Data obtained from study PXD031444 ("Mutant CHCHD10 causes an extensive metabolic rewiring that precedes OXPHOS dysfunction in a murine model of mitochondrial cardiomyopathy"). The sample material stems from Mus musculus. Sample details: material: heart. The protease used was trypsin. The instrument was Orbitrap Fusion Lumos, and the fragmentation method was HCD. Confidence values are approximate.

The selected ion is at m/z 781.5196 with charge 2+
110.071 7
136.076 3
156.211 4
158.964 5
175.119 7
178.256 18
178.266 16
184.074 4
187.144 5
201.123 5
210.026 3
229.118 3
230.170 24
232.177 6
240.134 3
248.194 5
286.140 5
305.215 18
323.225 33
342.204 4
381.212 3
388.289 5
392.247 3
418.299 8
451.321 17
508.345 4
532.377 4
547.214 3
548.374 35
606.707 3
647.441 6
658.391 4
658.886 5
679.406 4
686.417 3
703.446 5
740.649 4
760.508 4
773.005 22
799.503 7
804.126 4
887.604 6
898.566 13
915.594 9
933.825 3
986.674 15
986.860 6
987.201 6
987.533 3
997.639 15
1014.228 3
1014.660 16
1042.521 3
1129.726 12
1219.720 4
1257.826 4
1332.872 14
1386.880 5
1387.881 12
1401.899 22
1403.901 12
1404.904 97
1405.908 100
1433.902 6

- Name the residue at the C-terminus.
  Lysine (K).

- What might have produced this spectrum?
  {"(+304.21)-LRELVVPK(+304.21)": "high, 98%"}

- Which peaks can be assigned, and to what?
  cleaved tag (305.22), int. ELV (342.20), b1 (418.30), y1 (451.32), y2 (548.37), y3 (647.44), b3-NH3 (686.42), b3 (703.45), parent-NH3^2 (773.01), b4-NH3 (799.50), a5 (887.60), b5-NH3 (898.57), b5 (915.59), a6 (986.67), b6-NH3 (997.64), b6 (1014.66)

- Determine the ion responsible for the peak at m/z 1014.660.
  The m/z 1014.660 peak is b6, meaning the first 6 residues (LRELVV), charge 1+.

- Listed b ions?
  b1, b3, b5 and b6.